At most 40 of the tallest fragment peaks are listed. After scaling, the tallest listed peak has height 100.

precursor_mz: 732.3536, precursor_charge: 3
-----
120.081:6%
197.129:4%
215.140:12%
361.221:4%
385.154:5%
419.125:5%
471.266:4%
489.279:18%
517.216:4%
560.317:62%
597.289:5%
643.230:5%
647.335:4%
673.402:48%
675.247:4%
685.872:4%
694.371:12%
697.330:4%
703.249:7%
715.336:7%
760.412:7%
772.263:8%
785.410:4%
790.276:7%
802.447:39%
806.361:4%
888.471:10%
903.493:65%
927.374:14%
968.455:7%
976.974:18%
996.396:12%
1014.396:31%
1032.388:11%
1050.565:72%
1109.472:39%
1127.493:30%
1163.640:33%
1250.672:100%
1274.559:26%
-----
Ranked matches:
1. EIC(+57.02)EEFHSIFTELAQVSR [99%]
Chemical formula: C96H147N25O32S
Bonds covered: 11 of 17
Residues whose order the peaks leave open: E1-I2, C3-F6, V16-R18
Labelled peaks: imm F (120.081) | a2+ (215.140) | y3+ (361.221) | b3-H2O+ (385.154) | int. C(+57.02)EE (419.125) | y4-H2O+ (471.266) | y4+ (489.279) | y5+ (560.317) | b5-H2O+ (643.230) | y6+ (673.402) | y12++ (694.371) | y7-NH3+ (785.410) | y7+ (802.447) | y8+ (903.493) | b7-H2O+ (927.374) | y16-NH3++ (968.455) | y16++ (976.974) | b8-H2O+ (1014.396) | y9+ (1050.565) | b9-H2O+ (1127.493) | y10+ (1163.640) | y11+ (1250.672) | b10-H2O+ (1274.559)

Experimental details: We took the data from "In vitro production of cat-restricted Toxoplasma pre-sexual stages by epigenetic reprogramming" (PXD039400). The study covers Homo sapiens and Toxoplasma gondii RH. The proteins were cleaved with trypsin. The instrument used was Q Exactive HF.